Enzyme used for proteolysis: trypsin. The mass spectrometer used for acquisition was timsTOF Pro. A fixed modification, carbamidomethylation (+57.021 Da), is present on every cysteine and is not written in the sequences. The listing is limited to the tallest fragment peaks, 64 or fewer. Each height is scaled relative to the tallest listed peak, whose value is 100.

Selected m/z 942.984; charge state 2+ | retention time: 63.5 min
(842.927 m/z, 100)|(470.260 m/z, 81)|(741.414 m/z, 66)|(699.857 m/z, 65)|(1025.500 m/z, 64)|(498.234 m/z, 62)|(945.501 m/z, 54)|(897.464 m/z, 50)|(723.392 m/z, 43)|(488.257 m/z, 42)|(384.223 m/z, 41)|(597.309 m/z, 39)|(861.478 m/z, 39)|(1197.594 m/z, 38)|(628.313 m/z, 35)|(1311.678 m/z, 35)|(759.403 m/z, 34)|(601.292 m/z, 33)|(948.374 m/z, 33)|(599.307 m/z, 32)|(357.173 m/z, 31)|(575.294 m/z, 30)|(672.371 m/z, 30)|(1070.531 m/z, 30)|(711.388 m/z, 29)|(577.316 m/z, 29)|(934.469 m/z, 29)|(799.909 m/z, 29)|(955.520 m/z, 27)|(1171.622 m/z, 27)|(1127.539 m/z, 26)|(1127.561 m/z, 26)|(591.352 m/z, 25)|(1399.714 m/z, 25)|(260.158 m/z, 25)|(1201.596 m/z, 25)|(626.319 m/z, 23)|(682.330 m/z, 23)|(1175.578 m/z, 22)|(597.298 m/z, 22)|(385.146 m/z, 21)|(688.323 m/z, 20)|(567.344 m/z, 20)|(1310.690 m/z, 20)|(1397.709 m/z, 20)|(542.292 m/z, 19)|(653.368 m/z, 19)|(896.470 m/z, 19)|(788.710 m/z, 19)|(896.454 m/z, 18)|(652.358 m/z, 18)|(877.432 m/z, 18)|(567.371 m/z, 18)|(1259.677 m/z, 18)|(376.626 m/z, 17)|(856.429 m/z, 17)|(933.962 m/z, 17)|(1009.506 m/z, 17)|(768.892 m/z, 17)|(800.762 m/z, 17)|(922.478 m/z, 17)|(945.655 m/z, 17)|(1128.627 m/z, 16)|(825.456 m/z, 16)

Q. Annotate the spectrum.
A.
y4	498.234
y5 +V	597.309
y7 +WL	896.470
y8 +E	1025.500
y10 +AT	1197.594
y10(2+)	599.307
y11 +L	1310.690
y12 +S	1397.709
y15(2+) +SSI	842.927
b6	575.294
b11	1175.578
b4-18	357.173
b5-18	470.260
b8-18	741.414
a3	260.158
parent-17(2+)	934.469

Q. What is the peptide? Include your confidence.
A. SISSISLATEWLVGEHR
Certainty: 99%

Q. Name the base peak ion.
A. Identity of m/z 842.927: y15(2+) - the last 15 residues (SSISLATEWLVGEHR), charge 2+.